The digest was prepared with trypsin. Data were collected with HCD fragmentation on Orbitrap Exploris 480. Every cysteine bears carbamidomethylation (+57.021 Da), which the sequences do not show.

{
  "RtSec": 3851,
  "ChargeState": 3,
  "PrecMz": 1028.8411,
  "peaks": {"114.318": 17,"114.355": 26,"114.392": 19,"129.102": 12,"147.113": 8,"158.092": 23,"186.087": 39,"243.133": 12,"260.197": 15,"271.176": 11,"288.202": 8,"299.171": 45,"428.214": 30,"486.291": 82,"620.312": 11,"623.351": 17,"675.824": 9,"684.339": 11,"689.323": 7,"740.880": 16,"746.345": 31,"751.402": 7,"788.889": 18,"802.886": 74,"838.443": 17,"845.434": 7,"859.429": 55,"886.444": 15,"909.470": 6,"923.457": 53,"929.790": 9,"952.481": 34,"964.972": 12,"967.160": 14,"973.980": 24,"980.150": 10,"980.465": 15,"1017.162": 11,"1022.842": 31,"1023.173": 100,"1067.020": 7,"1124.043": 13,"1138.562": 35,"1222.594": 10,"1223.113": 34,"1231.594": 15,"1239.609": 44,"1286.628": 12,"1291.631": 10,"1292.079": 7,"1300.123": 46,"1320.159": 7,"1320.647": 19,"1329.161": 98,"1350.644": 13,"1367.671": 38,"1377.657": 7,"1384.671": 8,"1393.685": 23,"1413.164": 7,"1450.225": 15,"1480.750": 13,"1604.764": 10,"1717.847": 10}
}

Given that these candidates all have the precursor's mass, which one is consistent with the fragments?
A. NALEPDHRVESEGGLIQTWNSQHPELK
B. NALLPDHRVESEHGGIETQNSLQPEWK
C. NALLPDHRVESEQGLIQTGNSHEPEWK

The answer is A, NALEPDHRVESEGGLIQTWNSQHPELK. b and y ion matches: 34 for A, 5 for B and 5 for C.

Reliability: 0.99
Assigned peaks:
- y(1), 147.113
- y(2), 260.197
- y(4), 486.291
- y(5), 623.351
- y(6), 751.402
- y(7), 838.443
- y(8), 952.481
- y(9), 1138.562
- y(10), 1239.609
- y(10)(2+), 620.312
- y(11), 1367.671
- y(11)(2+), 684.339
- y(12), 1480.750
- y(12)(2+), 740.880
- y(21)(2+), 1223.113
- y(23)(2+), 1329.161
- y(24)(2+), 1393.685
- y(25)(2+), 1450.225
- b(2), 186.087
- b(3), 299.171
- b(4), 428.214
- b(12)(2+), 689.323
- b(14)(2+), 746.345
- b(15), 1604.764
- b(15)(2+), 802.886
- b(16), 1717.847
- b(16)(2+), 859.429
- b(17)(2+), 923.457
- b(18)(2+), 973.980
- b(19)(2+), 1067.020
- b(20)(2+), 1124.043
- b(22)(2+), 1231.594
- b(23)(2+), 1300.123
- b(25)(2+), 1413.164
- y(1)-H2O, 129.102
- y(10)-NH3, 1222.594
- y(11)-NH3, 1350.644
- y(11)-NH3(2+), 675.824
- y(15)-H2O(2+), 845.434
- y(23)-H2O(2+), 1320.159
- y(23)-NH3(2+), 1320.647
- y(24)-H2O(2+), 1384.671
- b(18)-H2O(2+), 964.972
- a(2), 158.092
- a(3), 271.176
- p-H2O(3+), 1022.842
- p-NH3(3+), 1023.173
- LE internal, 243.133